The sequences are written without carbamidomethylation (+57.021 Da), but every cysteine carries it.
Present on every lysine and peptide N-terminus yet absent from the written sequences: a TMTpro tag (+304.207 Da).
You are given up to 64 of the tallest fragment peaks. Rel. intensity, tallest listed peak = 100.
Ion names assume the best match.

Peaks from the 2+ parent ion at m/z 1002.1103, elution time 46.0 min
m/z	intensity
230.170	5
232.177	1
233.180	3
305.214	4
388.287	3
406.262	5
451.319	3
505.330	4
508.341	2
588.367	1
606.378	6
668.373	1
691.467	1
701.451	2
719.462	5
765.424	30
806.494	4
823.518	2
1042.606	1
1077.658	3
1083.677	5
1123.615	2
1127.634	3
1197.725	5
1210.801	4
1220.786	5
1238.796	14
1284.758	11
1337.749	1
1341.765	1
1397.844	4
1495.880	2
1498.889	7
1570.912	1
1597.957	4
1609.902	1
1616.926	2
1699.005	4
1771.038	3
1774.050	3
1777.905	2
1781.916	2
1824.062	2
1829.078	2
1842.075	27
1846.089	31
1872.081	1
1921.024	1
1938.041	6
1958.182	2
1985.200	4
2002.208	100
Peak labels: 451.32 is y1 +K | 508.34 is y2 +G | 668.37 is y3 +C | 765.42 is y4 +P | 1197.73 is y5 +K | 1284.76 is y6 +S | 1397.84 is y7 +I | 1498.89 is y8 +T | 1597.96 is y9 +V | 406.26 is b1 +T | 505.33 is b2 +V | 606.38 is b3 +T | 719.46 is b4 +I | 806.49 is b5 +S | 1238.80 is b6 +K | 1495.88 is b8 +PC | 588.37 is b3-18 | 701.45 is b4-18 | 1220.79 is b6-18 | 691.47 is a4 | 1210.80 is a6 | 305.21 is intact tag
Proposed peptide: TVTISKPCGK - 99%
Mods: only the fixed ones
Molecular formula: C70[13C]21H158N16[15N]6O24S
Theoretical neutral mass: 2002.2067 Da
Matched intensity: 36%
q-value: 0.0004
Protein's organism: Rattus norvegicus
Residues whose order the peaks leave open: none

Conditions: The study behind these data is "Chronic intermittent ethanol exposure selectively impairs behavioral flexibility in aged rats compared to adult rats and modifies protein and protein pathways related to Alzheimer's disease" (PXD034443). The biological material was derived from Rattus norvegicus. Sample details: material: hippocampus; time: young adult (8 weeks old at start); tmt mix: ethanol gavage and water gavage rats; fraction: 19. Enzymatic digestion was performed using trypsin. MS used: Q Exactive HF.